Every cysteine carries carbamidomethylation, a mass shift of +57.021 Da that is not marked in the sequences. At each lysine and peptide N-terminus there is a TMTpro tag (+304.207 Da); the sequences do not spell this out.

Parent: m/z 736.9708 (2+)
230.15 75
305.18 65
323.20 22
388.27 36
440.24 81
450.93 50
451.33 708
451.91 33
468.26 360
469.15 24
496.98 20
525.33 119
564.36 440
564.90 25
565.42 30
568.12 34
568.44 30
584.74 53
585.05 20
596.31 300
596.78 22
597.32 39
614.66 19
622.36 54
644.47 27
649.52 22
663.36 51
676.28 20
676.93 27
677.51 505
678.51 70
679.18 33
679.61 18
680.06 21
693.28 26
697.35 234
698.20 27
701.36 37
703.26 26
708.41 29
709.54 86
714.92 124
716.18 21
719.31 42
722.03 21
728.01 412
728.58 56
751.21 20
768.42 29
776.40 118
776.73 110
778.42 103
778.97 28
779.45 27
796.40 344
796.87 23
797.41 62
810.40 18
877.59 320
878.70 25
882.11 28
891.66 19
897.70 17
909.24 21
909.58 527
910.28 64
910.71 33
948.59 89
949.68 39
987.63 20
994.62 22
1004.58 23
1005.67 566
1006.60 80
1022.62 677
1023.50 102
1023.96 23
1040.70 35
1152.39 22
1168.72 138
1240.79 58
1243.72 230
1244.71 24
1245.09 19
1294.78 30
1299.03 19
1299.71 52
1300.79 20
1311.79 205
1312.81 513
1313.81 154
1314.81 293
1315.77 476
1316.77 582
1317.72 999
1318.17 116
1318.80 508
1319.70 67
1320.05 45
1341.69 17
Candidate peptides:
1) YGATVLLK [99%]
Mods: only the fixed ones; Chemical formula: C57[13C]14H119N11[15N]4O17; Share of listed intensity explained: 50%; Species: Streptomyces formicae; Neutral mass: 1471.927 Da; Order taken from the database: none
Peak labels:
m/z 451.33: y1
m/z 564.36: y2
m/z 677.51: y3
m/z 776.40: y4
m/z 877.59: y5
m/z 948.59: y6
m/z 1005.67: y7
m/z 468.26: b1
m/z 525.33: b2
m/z 596.31: b3
m/z 697.35: b4
m/z 796.40: b5
m/z 909.58: b6
m/z 1022.62: b7
m/z 987.63: y7-H2O
m/z 778.42: b5-H2O
m/z 1004.58: b7-H2O
m/z 440.24: a1
m/z 568.44: a3
m/z 768.42: a5
m/z 994.62: a7
m/z 728.01: p-H2O^2
m/z 469.15: b1 M+1
m/z 678.51: y3 M+1
m/z 698.20: b4 M+1
m/z 878.70: y5 M+1
m/z 949.68: y6 M+1
m/z 1006.60: y7 M+1
m/z 1023.50: b7 M+1

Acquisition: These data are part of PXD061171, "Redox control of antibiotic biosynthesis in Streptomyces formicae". Sample: Streptomyces formicae. The sample: material: whole-cell biomass; medium: SFM agar; time: 5 days growth. Proteolytic enzyme: trypsin. Instrument: Orbitrap Eclipse (fragmentation by CID). Fragment masses are of low resolution, good to about 0.5 m/z.